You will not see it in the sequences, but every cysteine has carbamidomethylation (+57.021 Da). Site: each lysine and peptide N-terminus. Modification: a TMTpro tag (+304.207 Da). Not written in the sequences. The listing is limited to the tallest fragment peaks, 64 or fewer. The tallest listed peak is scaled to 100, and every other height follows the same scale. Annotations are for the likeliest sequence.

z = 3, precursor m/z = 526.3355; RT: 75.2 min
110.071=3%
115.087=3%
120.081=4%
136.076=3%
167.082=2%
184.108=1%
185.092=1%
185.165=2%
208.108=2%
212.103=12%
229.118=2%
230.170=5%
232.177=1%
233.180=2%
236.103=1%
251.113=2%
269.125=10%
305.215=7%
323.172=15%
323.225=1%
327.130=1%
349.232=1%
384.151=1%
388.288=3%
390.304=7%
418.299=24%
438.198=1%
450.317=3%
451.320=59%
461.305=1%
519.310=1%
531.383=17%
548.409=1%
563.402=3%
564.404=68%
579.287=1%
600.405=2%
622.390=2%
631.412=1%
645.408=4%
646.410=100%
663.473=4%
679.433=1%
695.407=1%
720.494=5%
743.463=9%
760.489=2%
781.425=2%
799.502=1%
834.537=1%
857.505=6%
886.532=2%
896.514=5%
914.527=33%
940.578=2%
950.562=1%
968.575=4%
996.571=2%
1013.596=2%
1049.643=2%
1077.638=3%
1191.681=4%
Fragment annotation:
- 451.320: y1+
- 564.404: y2+
- 663.473: y3+
- 720.494: y4+
- 834.537: y5+
- 418.299: b1+
- 531.383: b2+
- 646.410: b3+
- 743.463: b4+
- 857.505: b5+
- 914.527: b6+
- 1013.596: b7+
- 896.514: b6-H2O+
- 996.571: b7-NH3+
- 390.304: a1+
- 886.532: a6+
- 184.108: PN-CO internal
- 212.103: PN internal
- 229.118: ID internal
- 269.125: PNG internal
- 327.130: DPN internal
- 384.151: DPNG internal
- 305.215: cleaved tag
Sequence: IIDPNGVIK, very strong
Modifications: only the fixed ones; Precursor error: +0.1 ppm; Matched intensity: 80%; Bond coverage: 8 of 8; Source protein: Thioredoxin-dependent peroxide reductase, mitochondrial (Prdx3, Q9Z0V6); Position in protein: 189-197; Species: Rattus norvegicus; Termini: one end was not made by the enzyme; Stretches of unproven order: none

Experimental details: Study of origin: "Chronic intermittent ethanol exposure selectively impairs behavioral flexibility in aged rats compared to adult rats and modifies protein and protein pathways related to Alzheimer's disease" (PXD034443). Organism of origin: Rattus norvegicus. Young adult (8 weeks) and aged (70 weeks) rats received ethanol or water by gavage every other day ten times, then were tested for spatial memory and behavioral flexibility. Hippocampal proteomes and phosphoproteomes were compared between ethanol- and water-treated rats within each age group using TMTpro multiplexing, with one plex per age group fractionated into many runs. The sample: material: hippocampus; time: young adult (8 weeks old at start); tmt mix: ethanol gavage and water gavage rats; fraction: 11. Proteolytic enzyme: trypsin. Recorded on Q Exactive HF.